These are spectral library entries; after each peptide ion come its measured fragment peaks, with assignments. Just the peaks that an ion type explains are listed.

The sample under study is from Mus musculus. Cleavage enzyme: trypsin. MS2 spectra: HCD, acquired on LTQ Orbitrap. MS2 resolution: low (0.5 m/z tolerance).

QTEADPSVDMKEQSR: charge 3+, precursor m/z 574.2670
157.1 8 y1-H2O
175.2 10 y1
213.1 17 b2-NH3
342.1 16 b3-NH3
390.3 29 y3
413.2 9 b4-NH3
447.3 13 y7++
497.0 10 y8++
501.3 9 y4-H2O
519.3 25 y4
520.2 9 y4 M+1
527.3 24 b5-H2O
540.3 10 y9++
568.4 59 prec-H2O+++
588.9 100 y10++
646.2 13 y11++
647.4 19 y5
681.8 18 y12++
778.4 13 y6
893.5 23 y7
894.4 13 y7 M+1
925.4 8 b9-H2O
ID confidence: high

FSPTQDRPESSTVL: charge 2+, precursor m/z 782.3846
132.1 18 y1
207.0 100 a2
217.1 17 b2-H2O
231.2 41 y2
235.0 50 b2
314.2 34 b3-H2O
658.2 19 b6-H2O
665.4 43 y12++
888.4 19 y8
1003.6 27 y9
1131.6 37 y10
1145.6 16 b10
1232.6 36 y11
1233.6 31 y11 M+1
1315.6 25 b12-H2O
1316.5 26 b12-NH3
1329.7 61 y12
1330.7 31 y12 M+1
1333.7 32 b12
1334.7 27 b12 M+1
ID confidence: high

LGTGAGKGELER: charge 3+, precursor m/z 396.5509
143.1 15 a2
158.1 8 y1-NH3
171.2 28 b2
175.1 43 y1
287.2 9 y2-NH3 or y8+++
304.3 15 y2
366.3 17 y6++
417.3 25 y3
430.3 15 y8++
458.8 40 y9++
498.3 13 b11-H2O++
500.3 8 y10-H2O++
509.3 35 y10++
528.8 40 y11-H2O++
537.9 55 y11++
546.4 11 y4
603.4 100 y5
604.3 29 y5 M+1
731.5 15 y6
788.5 46 y7
789.4 16 y7 M+1
859.5 10 y8
916.6 16 y9
ID confidence: high

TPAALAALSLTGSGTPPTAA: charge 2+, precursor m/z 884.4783
171.1 2 a2
181.1 2 b2-H2O
199.1 6 b2
244.2 3 y3-H2O
252.2 3 b3-H2O
262.1 4 y3
270.2 5 b3
323.2 4 b4-H2O
341.3 8 b4
359.3 13 y4
426.2 3 a5
436.2 2 b5-H2O
438.3 6 y5-H2O
454.3 6 b5
455.5 2 b5 M+1
456.3 100 y5
457.3 16 y5 M+1
507.3 4 b6-H2O
525.3 9 b6
568.4 3 a7
578.3 3 b7-H2O
596.3 13 b7
691.5 4 b8-H2O
709.4 10 b8
710.4 3 b8 M+1
758.5 2 y9
778.5 7 b9-H2O
779.3 3 b9-H2O M+1
796.6 3 b9
891.6 4 b10-H2O
1010.6 2 b11
1294.8 3 b15-H2O
ID confidence: high